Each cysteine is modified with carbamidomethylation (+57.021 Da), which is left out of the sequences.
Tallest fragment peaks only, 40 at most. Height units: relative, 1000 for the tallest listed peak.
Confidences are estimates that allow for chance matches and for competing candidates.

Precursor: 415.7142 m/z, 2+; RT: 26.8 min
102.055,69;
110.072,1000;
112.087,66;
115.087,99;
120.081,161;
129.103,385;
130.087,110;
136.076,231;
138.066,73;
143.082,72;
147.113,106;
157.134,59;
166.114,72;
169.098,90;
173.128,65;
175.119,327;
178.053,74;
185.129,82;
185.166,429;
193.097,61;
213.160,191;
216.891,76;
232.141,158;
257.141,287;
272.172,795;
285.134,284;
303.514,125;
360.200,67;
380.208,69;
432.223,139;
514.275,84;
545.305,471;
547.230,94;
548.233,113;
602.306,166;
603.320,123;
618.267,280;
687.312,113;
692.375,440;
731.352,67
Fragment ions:
175.119 y1 +R
272.172 y2 +P
547.230 y4 +CD
618.267 y5 +A
731.352 y6 +L
213.160 b2 +VL
185.166 a2
112.087 imm R-NH3
Ranking:
#1 VLACDPR: 98%
Modifications: only the fixed ones; Calculated mass: 829.4116 Da; Mass error: +2.7 ppm; Share of listed intensity explained: 29%; Bond coverage: 5 of 6; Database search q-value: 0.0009; Precursor neutral mass: 829.414 Da; Residues the ladder does not order: C4-D5

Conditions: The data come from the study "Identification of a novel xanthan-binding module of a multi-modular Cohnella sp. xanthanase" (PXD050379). Species of origin: Cohnella sp. Conditions of this sample: strain: 56 VKM B-36720; genome: JAZDQE000000000; material: culture supernatant (secretome); extract: in-gel tryptic digest. Peptides were generated by digestion with trypsin. MS2 spectra: HCD, acquired on Q Exactive HF.